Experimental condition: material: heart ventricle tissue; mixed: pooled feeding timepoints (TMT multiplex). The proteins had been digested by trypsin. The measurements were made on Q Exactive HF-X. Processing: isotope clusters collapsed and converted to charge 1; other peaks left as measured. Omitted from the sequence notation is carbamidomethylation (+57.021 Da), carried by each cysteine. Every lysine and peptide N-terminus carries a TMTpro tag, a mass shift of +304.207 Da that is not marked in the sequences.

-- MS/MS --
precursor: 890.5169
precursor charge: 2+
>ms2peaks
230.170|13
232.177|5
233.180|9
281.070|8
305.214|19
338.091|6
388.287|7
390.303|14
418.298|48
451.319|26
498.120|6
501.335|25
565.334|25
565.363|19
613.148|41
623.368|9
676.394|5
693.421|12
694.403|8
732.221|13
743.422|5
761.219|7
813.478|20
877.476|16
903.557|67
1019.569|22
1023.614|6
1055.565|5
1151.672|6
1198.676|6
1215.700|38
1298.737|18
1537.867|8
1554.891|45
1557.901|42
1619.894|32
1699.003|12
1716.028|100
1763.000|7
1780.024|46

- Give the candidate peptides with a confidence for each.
  LM(ox)PSQPLQNK (confidence 0.99)

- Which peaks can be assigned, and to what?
  451.319 = y1 | 565.363 = y2 | 693.421 = y3 | 903.557 = y5 | 1215.700 = y8 | 418.298 = b1 | 565.334 = b2 | 877.476 = b5 | 676.394 = y3-NH3 | 1198.676 = y8-NH3 | 1298.737 = y9-CH4SO | 501.335 = b2-CH4SO | 813.478 = b5-CH4SO | 1023.614 = b7-CH4SO | 1151.672 = b8-CH4SO | 390.303 = a1 | 1780.024 = precursor | 305.214 = intact tag

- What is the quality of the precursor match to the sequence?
  The calculated m/z is 890.5178, so the error is -1.0 ppm.